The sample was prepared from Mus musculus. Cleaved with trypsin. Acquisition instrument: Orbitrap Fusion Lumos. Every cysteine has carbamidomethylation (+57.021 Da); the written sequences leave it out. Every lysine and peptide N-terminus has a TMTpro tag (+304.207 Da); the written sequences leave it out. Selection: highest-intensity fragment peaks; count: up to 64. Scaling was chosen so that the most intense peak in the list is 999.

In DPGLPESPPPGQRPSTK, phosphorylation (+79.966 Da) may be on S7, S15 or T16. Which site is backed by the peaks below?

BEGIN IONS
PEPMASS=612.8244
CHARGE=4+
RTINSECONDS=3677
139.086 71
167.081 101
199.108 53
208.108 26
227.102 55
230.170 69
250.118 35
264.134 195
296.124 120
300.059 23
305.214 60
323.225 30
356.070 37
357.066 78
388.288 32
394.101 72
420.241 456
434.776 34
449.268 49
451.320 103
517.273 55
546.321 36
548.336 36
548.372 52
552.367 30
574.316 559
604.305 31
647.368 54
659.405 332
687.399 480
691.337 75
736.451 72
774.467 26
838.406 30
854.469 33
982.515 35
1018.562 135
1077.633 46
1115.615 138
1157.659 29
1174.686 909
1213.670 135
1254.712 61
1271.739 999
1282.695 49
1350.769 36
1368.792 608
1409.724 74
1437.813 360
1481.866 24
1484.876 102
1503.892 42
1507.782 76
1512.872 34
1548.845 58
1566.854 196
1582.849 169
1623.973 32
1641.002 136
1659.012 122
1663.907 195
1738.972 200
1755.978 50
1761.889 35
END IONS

The fragment evidence, y8 at 1174.686, y9 at 1271.739 and y10 at 1368.792, agrees with S7 but not with S15. The fragment evidence, y8 at 1174.686, y9 at 1271.739 and y10 at 1368.792, agrees with S7 but not with T16. The modification is placed on S7, which gives DPGLPES[+79.9663]PPPGQRPSTK.

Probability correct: 0.99
Ion assignments: [(451.32, "y1"), (552.37, "y2"), (736.45, "y4"), (1077.63, "y7"), (1174.69, "y8"), (1271.74, "y9"), (1368.79, "y10"), (1761.89, "y13"), (420.24, "b1"), (574.32, "b3"), (687.40, "b4"), (1157.66, "y8-NH3"), (1254.71, "y9-NH3"), (1350.77, "y10-H2O"), (1437.81, "y11-H3PO4"), (1566.85, "y12-H3PO4"), (1663.91, "y13-H3PO4"), (982.52, "b7-H3PO4"), (546.32, "a3"), (659.41, "a4"), (199.11, "internal-PE-CO"), (227.10, "internal-PE"), (394.10, "internal-PES[+79.9663]"), (305.21, "tag ion")]